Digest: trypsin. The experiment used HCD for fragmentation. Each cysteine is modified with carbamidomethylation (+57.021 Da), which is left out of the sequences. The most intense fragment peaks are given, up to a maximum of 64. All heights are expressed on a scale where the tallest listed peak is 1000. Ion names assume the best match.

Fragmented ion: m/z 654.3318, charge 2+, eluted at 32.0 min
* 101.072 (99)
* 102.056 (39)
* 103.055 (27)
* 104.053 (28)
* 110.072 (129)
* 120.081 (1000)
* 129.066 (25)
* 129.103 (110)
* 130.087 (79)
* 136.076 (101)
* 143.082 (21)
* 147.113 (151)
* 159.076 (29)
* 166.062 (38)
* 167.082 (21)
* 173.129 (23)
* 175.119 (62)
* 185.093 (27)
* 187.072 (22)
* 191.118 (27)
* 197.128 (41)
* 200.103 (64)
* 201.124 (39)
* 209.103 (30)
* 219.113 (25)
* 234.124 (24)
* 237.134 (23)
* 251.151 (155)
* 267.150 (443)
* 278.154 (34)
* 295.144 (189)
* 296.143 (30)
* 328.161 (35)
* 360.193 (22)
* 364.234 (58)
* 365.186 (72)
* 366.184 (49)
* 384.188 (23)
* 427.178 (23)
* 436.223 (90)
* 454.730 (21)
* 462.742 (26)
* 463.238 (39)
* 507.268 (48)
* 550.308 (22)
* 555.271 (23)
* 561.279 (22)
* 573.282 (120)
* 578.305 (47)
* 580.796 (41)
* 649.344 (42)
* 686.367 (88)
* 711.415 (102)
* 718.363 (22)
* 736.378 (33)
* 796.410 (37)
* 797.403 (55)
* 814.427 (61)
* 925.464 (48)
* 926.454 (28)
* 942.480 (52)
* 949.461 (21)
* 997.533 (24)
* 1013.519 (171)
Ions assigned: 147.113 is y_1; 278.154 is y_2; 365.186 is y_3; 436.223 is y_4; 573.282 is y_5; 686.367 is y_6; 814.427 is y_7; 942.480 is y_8; 1013.519 is y_9; 507.268 is y_9^2+; 580.796 is y_10^2+; 295.144 is b_2; 366.184 is b_3; 129.103 is y_1-H2O; 130.087 is y_1-NH3; 555.271 is y_5-H2O; 796.410 is y_7-H2O; 797.403 is y_7-NH3; 462.742 is y_8-H2O^2+; 718.363 is b_6-NH3; 925.464 is b_8-H2O; 926.454 is b_8-NH3; 463.238 is b_8-H2O^2+; 267.150 is a_2; 159.076 is int(AS); 191.118 is int(FA-CO); 200.103 is int(AQ); 209.103 is int(HA); 219.113 is int(FA); 251.151 is int(LH); 328.161 is int(AQQ); 427.178 is int(HASM); 101.072 is immonium Q; 104.053 is immonium M; 110.072 is immonium H; 120.081 is immonium F
Putative peptide: FFAQQLHASMK (prob. 0.99)
Precursor mass error: -0.1 ppm; Explained intensity: 79%; Measured neutral mass: 1306.649 Da